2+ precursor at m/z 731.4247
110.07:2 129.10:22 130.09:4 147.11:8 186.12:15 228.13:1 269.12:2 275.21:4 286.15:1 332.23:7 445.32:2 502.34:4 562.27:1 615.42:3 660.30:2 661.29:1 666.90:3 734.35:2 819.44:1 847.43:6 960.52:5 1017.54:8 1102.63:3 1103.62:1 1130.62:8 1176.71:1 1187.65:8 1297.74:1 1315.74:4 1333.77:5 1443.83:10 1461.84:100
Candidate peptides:
1. ERFETAILGLGKK, almost certain, 99%
Mods: none | Molecular formula: C66H112N18O19 | Monoisotopic mass: 1460.8351 Da | Share of listed intensity explained: 85% | Backbone bonds with an ion: 10 of 12 | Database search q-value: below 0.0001 | Protein's organism: Bacillus subtilis | Stretches of unproven order: F3-E4, T5-A6
Annotation: y(1)-18 at 129.10, y(1)-17 at 130.09, y(1) at 147.11, internal GLG at 228.13, b(2)-17 at 269.12, y(2) at 275.21, b(2) at 286.15, y(3) at 332.23, y(4) at 445.32, y(5) at 502.34, b(4) at 562.27, y(6) at 615.42, y(12)(2+) at 666.90, b(6) at 734.35, a(7) at 819.44, b(7) at 847.43, b(8) at 960.52, b(9) at 1017.54, a(10) at 1102.63, b(10) at 1130.62, y(11) at 1176.71, b(11) at 1187.65, b(12)-18 at 1297.74, b(12) at 1315.74, parent at 1461.84

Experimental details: Taxon: Bacillus subtilis subsp. subtilis str. 168. Recorded for this sample: strain: 168. The sample was digested using trypsin. The mass spectrometer was Q Exactive.